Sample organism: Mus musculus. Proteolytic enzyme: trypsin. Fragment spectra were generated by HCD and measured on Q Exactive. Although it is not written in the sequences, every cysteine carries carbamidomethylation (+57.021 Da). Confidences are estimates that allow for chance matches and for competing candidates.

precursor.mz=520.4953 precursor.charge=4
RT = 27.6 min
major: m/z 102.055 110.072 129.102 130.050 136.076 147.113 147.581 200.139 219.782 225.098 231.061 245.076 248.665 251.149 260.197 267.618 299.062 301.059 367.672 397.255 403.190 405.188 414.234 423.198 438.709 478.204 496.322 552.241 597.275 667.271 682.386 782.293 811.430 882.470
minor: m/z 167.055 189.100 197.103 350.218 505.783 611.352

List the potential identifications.
HSPTEDDESAKAEADVHLK (firm)

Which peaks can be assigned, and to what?
imm. E 102.055
imm. H 110.072
y1-H2O 129.102
y1 147.113
a2 197.103
int. AK 200.139
b2 225.098
int. DD 231.061
int. ED 245.076
y4^2+ 248.665
int. HL 251.149
y2 260.197
b5-H2O^2+ 267.618
int. VHL 350.218
y3 397.255
b4-H2O 405.188
b4 423.198
y4 496.322
y9^2+ 505.783
b5 552.241
y5 611.352
b6 667.271
y6 682.386
b7 782.293
y7 811.430
y8 882.470

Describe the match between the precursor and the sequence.
-1.5 ppm, based on a calculated m/z of 520.4961.